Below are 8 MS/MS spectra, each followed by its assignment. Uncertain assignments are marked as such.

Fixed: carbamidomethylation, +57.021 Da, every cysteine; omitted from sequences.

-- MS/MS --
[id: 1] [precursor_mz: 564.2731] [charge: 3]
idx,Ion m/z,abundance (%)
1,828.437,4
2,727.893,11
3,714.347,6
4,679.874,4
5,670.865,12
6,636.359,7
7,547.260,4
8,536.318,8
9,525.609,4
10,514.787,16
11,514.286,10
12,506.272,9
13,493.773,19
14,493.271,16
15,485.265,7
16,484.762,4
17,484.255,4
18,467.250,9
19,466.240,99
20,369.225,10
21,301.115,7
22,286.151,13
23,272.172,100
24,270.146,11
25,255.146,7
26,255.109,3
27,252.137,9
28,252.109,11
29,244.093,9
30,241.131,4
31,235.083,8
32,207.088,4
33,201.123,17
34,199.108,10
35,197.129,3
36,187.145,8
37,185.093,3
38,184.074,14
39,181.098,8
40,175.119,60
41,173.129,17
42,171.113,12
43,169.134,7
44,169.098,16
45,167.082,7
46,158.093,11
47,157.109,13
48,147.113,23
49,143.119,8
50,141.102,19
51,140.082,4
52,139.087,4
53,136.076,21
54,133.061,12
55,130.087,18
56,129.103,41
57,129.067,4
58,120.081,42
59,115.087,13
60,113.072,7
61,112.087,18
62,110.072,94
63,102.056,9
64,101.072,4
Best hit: HNS[+79.9663]AELLSSGRPVSR as its M+1 isotope [leaning]
Neutral mass: 1689.797 Da (M+1 peak)
Fragment annotation:
- 175.119: y1
- 536.318: y10++
- 636.359: y12++
- 252.109: b2
- 157.109: y1-H2O
- 158.093: y1-NH3
- 828.437: y8-NH3
- 670.865: y13-H3PO4++
- 727.893: y14-H3PO4++
- 235.083: b2-NH3
- 102.056: immonium E
- 110.072: immonium H
- 112.087: immonium R-NH3

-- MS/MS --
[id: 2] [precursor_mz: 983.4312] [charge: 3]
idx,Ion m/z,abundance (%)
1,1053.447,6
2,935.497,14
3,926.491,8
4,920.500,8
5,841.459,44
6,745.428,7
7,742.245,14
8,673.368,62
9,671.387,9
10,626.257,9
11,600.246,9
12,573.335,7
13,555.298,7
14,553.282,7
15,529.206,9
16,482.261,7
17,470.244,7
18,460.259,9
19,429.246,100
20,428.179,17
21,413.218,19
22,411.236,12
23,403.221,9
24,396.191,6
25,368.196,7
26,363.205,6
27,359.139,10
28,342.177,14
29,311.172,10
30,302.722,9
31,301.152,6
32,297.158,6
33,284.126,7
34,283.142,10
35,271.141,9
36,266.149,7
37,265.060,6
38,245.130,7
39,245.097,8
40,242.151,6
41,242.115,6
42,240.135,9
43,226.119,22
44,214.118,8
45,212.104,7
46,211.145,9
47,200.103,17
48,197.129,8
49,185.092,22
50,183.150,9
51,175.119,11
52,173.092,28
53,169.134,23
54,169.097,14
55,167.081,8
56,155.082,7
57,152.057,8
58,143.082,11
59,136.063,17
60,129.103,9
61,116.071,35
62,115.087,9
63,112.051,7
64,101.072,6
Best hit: AAAQATGPLMGAATEAGNPVPSGGEPM[+15.9949]NTS[+79.9663]P [tentative]
Neutral mass: 2947.272 Da
Fragment annotation:
- 116.071: y1
- 742.245: y6
- 143.082: b2
- 214.118: b3
- 342.177: b4
- 413.218: b5
- 185.092: y2-H3PO4
- 265.060: y2-H2O
- 396.191: b5-NH3
- 553.282: b7-H2O
- 115.087: a2
- 101.072: immonium Q

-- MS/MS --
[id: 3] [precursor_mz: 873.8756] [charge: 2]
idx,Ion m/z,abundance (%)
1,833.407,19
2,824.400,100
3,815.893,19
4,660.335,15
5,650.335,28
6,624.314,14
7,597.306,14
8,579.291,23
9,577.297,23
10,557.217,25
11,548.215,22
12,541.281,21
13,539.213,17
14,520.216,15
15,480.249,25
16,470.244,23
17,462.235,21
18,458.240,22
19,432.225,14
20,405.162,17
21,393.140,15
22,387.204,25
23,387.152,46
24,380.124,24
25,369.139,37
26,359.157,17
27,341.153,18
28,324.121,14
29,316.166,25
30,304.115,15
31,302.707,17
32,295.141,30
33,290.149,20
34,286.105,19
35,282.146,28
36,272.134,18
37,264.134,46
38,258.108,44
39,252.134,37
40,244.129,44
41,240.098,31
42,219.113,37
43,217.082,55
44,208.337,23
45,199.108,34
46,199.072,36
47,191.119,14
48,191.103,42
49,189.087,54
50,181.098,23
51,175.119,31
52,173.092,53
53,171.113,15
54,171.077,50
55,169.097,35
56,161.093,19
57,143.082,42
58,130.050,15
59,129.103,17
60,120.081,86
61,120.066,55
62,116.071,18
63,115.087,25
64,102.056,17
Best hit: STSESTPT[+79.9663]PTTPAFAAT [doubtful]; alternatively STSESTPTPTT[+79.9663]PAFAAT [doubtful]; alternatively STSEST[+79.9663]PTPTTPAFAAT [doubtful]
These differ only in where the modification sits.
Species: Neurospora crassa | Neutral mass: 1745.737 Da
Fragment annotation (best match):
- 120.066: y1
- 191.103: y2
- 480.249: y5
- 577.297: y6
- 189.087: b2
- 405.162: b4
- 102.056: y1-H2O
- 173.092: y2-H2O
- 244.129: y3-H2O
- 462.235: y5-H2O
- 660.335: y7-H2O
- 171.077: b2-H2O
- 258.108: b3-H2O
- 387.152: b4-H2O
- 161.093: a2
- 286.105: int(SES-H2O)
- 290.149: int(AFA)
- 304.115: int(SES)
- 316.166: int(PAF)
- 380.124: int(TPT[+79.9663])
- 387.204: int(PAFA)
- 458.240: int(PAFAA)
- 120.081: immonium F

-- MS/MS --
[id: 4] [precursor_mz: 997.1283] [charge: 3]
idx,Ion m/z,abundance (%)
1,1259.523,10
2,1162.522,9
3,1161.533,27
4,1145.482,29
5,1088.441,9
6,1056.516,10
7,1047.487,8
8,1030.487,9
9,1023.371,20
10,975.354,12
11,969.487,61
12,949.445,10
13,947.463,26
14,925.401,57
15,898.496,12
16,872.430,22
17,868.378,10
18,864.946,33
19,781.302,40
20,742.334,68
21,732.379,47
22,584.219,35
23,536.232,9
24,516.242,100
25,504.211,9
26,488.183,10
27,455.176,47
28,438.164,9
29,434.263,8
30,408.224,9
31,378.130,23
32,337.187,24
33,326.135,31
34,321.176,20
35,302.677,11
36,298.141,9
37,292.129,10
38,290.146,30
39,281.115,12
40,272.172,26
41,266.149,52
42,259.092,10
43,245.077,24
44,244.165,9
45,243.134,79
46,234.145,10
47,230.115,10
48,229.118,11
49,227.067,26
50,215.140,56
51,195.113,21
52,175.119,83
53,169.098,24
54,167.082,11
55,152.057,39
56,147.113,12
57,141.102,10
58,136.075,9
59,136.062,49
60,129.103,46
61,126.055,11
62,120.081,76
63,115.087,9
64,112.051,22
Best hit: RYSDS[+79.9663]TNAVANPPAPPAAASPPPEDISSK as its M+2 isotope [doubtful]; alternatively RYSDST[+79.9663]NAVANPPAPPAAASPPPEDISSK as its M+2 isotope [doubtful]; alternatively RYS[+79.9663]DSTNAVANPPAPPAAASPPPEDISSK as its M+2 isotope [doubtful]
These differ only in where the modification sits.
Species: Neurospora crassa | Neutral mass: 2988.363 Da (M+2 peak)
Fragment annotation (best match):
- 147.113: y1
- 234.145: y2
- 321.176: y3
- 434.263: y4
- 872.430: y8
- 969.487: y9
- 1056.516: y10
- 732.379: y15++
- 864.946: y18++
- 975.354: b8
- 488.183: b8++
- 1145.482: b10
- 1259.523: b11
- 129.103: y1-H2O
- 504.211: b4-H2O
- 1047.487: b10-H3PO4
- 1161.533: b11-H3PO4
- 230.115: int(AAS)
- 266.149: int(PPA)
- 337.187: int(APPA)
- 408.224: int(PPAAA)
- 536.232: int(PPPED)
- 136.075: immonium Y

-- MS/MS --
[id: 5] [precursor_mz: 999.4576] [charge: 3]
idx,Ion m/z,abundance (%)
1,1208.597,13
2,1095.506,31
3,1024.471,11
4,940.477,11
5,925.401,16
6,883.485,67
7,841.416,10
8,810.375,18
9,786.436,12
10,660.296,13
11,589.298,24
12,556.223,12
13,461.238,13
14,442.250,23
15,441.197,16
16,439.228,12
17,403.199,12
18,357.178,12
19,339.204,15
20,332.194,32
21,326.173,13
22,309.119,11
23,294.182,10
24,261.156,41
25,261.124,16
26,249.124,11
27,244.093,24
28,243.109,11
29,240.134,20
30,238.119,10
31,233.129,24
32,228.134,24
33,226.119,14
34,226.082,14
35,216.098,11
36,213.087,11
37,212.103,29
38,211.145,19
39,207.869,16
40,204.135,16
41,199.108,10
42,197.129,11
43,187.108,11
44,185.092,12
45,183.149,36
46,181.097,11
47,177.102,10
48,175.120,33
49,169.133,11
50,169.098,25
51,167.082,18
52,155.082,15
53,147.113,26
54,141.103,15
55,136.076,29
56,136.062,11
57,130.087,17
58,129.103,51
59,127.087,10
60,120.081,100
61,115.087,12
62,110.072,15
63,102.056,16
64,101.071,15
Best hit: QNT[+79.9663]LPAAYVPYPIDDDEEPPVVNMAR as its M+2 isotope [tentative]; alternatively QNTLPAAYVPY[+79.9663]PIDDDEEPPVVNMAR as its M+2 isotope [doubtful]; alternatively QNTLPAAY[+79.9663]VPYPIDDDEEPPVVNMAR as its M+2 isotope [doubtful]
These differ only in where the modification sits.
Species: Neurospora crassa | Neutral mass: 2995.351 Da (M+2 peak)
Fragment annotation (best match):
- 175.120: y1
- 786.436: y7
- 883.485: y8
- 442.250: y8++
- 243.109: b2
- 226.082: b2-NH3
- 439.228: b4-H3PO4
- 841.416: b8-H3PO4
- 940.477: b9-H3PO4
- 101.071: a1
- 102.056: immonium E
- 136.076: immonium Y

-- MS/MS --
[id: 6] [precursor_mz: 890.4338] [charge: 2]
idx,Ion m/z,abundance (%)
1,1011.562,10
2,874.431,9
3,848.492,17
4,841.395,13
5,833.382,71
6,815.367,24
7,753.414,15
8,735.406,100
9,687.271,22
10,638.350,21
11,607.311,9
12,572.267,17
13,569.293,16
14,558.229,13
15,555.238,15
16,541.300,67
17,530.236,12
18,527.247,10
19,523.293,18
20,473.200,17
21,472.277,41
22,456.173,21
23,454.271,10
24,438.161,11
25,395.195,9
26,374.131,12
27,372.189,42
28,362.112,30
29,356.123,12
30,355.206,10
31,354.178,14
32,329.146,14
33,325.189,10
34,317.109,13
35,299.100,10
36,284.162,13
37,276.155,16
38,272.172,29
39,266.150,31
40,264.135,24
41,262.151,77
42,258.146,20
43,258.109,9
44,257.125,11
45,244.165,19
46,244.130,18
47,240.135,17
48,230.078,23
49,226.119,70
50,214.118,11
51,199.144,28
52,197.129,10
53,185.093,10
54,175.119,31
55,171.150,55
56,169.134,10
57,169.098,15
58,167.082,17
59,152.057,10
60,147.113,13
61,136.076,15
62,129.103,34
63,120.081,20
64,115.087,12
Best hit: VVNDSGVYLPPS[+79.9663]PVEK [confident]
Precursor mass error: +2.2 ppm | Species: Neurospora crassa | Neutral mass: 1778.853 Da | Specificity: one end was not made by the enzyme | Order not shown by the fragments: N3-G6, V7-L9, P10-S12, P13-V14
Fragment annotation:
- 147.113: y1
- 276.155: y2
- 472.277: y4
- 833.382: y7
- 199.144: b2
- 572.267: b6
- 129.103: y1-H2O
- 258.146: y2-H2O
- 454.271: y4-H2O
- 541.300: y5-H3PO4
- 638.350: y6-H3PO4
- 735.406: y7-H3PO4
- 815.367: y7-H2O
- 848.492: y8-H3PO4
- 555.238: b6-NH3
- 171.150: a2
- 226.119: int(SGV-H2O)
- 244.130: int(SGV)
- 299.100: int(NDS-H2O)
- 317.109: int(NDS)
- 329.146: int(VND)
- 362.112: int(PPS[+79.9663])
- 374.131: int(NDSG)
- 558.229: int(PPS[+79.9663]PV)
- 687.271: int(PPS[+79.9663]PVE)
- 136.076: immonium Y

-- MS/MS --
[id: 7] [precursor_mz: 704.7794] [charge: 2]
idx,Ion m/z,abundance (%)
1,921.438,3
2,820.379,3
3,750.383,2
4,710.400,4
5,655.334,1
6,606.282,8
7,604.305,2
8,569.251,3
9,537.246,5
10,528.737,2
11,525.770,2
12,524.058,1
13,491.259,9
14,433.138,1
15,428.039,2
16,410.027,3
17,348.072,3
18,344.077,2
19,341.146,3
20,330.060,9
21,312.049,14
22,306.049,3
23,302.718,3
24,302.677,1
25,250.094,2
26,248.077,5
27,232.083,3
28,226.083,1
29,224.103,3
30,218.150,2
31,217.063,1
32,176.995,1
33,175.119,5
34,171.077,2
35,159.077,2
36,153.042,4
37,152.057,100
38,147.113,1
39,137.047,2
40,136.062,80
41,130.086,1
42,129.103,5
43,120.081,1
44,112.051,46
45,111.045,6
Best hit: ATS[+79.9663]M[+15.9949]TDVDGSTAR as its M+1 isotope [tentative]; alternatively AT[+79.9663]SM[+15.9949]TDVDGSTAR as its M+1 isotope [doubtful]; alternatively ATSM[+15.9949]T[+79.9663]DVDGSTAR as its M+1 isotope [doubtful]
These differ only in where the modification sits.
Neutral mass: 1407.544 Da (M+1 peak)
Fragment annotation (best match):
- 175.119: y1
- 491.259: y5
- 606.282: y6
- 820.379: y8
- 921.438: y9
- 569.251: y11-H3PO4++

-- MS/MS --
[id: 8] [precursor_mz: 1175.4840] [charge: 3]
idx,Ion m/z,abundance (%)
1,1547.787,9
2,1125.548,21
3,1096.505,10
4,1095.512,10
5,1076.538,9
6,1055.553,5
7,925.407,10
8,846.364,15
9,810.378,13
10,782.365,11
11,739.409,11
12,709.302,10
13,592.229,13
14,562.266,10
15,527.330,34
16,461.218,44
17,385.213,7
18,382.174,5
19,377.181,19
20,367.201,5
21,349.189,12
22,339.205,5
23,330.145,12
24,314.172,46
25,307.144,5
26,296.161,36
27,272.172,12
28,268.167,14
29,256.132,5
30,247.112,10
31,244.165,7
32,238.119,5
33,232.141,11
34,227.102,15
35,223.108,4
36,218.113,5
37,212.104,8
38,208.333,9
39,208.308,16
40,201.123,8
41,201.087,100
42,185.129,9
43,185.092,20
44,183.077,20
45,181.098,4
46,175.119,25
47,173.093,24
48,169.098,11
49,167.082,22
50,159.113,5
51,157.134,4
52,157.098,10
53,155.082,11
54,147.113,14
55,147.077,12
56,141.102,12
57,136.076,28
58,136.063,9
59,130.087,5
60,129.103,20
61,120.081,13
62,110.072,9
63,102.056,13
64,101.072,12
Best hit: EALAPS[+79.9663]YEDGESTTEEEAQADNFIHM[+15.9949]TPGCK as its M+1 isotope [doubtful]; alternatively EALAPSYEDGES[+79.9663]TTEEEAQADNFIHM[+15.9949]TPGCK as its M+1 isotope [doubtful]; alternatively EALAPSYEDGESTT[+79.9663]EEEAQADNFIHM[+15.9949]TPGCK as its M+1 isotope [doubtful]; alternatively EALAPSYEDGEST[+79.9663]TEEEAQADNFIHM[+15.9949]TPGCK as its M+1 isotope [doubtful]
These differ only in where the modification sits.
Neutral mass: 3523.430 Da (M+1 peak)
Fragment annotation (best match):
- 147.113: y1
- 307.144: y2
- 461.218: y4
- 562.266: y5
- 709.302: y6
- 846.364: y7
- 201.087: b2
- 314.172: b3
- 385.213: b4
- 129.103: y1-H2O
- 130.087: y1-NH3
- 782.365: y7-CH4SO
- 183.077: b2-H2O
- 296.161: b3-H2O
- 367.201: b4-H2O
- 102.056: a1
- 173.093: a2
- 141.102: int(AP-CO)
- 155.082: int(PG)
- 157.134: int(AL-CO)
- 169.098: int(AP)
- 185.129: int(AL)
- 238.119: int(TPG-H2O)
- 256.132: int(TPG)
- 101.072: immonium Q
- 110.072: immonium H
- 120.081: immonium F
- 136.076: immonium Y

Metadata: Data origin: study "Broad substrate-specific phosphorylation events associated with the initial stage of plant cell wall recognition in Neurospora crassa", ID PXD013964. The biological material was derived from Neurospora crassa. Proteolytic enzyme: trypsin. The mass spectrometer was Q Exactive.